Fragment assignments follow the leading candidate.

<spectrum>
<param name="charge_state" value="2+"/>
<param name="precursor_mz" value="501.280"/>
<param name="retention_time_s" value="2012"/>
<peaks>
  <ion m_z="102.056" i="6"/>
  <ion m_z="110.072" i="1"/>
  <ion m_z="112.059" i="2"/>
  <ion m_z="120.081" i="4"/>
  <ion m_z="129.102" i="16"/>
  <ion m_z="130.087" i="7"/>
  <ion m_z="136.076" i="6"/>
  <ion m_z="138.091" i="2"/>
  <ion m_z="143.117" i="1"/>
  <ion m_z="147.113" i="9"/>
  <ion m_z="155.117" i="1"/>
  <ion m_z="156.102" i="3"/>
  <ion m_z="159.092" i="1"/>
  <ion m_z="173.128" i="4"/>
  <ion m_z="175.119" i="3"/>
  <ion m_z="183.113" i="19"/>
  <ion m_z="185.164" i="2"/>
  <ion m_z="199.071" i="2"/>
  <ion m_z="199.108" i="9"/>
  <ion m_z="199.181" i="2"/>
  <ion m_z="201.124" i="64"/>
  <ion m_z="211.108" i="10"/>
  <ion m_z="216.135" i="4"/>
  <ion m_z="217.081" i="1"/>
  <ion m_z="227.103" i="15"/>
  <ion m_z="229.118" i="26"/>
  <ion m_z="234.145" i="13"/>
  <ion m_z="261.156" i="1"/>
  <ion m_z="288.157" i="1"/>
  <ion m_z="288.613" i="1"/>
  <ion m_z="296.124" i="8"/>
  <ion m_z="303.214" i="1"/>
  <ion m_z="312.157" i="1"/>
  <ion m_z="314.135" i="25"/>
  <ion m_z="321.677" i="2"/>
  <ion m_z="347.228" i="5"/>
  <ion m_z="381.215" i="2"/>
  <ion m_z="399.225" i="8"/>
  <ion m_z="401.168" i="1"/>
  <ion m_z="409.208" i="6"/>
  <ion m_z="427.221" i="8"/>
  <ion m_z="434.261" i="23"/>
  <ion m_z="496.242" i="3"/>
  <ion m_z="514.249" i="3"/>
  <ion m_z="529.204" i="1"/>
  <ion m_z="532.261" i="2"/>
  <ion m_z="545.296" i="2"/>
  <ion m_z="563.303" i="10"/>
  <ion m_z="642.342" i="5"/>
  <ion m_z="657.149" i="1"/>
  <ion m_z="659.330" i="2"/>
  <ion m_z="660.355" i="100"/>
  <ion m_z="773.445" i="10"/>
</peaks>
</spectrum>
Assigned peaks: y1 +K (147.113); y2 +S (234.145); y3 +L (347.228); y4 +S (434.261); y5 +E (563.303); y6 +P (660.355); y7 +I (773.445); b2 +EV (229.118); y1-18 (129.102); y1-17 (130.087); y2-18 (216.135); y5-18 (545.296); y6-18 (642.342); y6-18(2+) (321.677); b2-18 (211.108); a1 (102.056); a2 (201.124); ES-18 internal (199.071); PE-28 internal (199.108); ES internal (217.081); PE internal (227.103); SLS internal (288.157); PES-18 internal (296.124); PES internal (314.135); IPES internal (427.221); PESLS internal (514.249)
Candidate: EVIPESLSK (prob. 0.99)
Cleavages seen: 7 of 8
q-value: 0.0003
From protein: Glucose-1-phosphate adenylyltransferase (glgC, S6A0Z5)
Neutral mass: 1000.545 Da
Order not fixed by the main ion series: E1-V2

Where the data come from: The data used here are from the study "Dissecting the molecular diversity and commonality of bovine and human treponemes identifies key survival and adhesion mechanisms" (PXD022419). Conditions of this sample: organism: Treponema pedis; material: cell pellet. Proteolysis: trypsin. Measurements were performed with Q Exactive as the instrument.